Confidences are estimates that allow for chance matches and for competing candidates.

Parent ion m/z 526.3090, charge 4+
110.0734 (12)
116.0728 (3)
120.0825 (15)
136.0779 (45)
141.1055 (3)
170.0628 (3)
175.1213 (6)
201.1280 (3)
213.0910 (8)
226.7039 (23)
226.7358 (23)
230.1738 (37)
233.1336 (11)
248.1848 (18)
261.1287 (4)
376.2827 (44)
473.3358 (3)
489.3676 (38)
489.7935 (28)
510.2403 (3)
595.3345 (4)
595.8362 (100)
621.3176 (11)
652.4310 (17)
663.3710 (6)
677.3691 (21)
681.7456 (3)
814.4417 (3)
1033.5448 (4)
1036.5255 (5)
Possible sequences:
- [+229.1629]-FEDK[+229.1629]PDYPYLK[+229.1629]	99%
Modifications: a TMT 6/10/11-plex tag on the N-terminus, a TMT 6/10/11-plex tag on K4 and a TMT 6/10/11-plex tag on K11; Monoisotopic mass: 2101.1704 Da; Error: +17.3 ppm; Backbone bonds with an ion: 7 of 10; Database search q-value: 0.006; Residues whose order the peaks leave open: F1-D3, P5-D6
Fragment matches: 120.0825 = F immonium; 136.0779 = Y immonium; 213.0910 = int. PD; 230.1738 = tag ion; 233.1336 = int. YP-CO; 261.1287 = int. YP; 376.2827 = y1; 489.3676 = y2; 489.7935 = b4(2+); 595.8362 = b6(2+); 621.3176 = b3; 652.4310 = y3; 677.3691 = b7(2+)

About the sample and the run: Origin (species): Arabidopsis thaliana. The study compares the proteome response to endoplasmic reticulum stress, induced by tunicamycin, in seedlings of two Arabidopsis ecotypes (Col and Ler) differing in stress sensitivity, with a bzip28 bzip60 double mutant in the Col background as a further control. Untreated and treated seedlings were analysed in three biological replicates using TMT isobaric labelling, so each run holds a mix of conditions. The sample: material: whole seedlings. enzyme=trypsin. The measurements used Q Exactive as the mass spectrometer and HCD for fragmentation.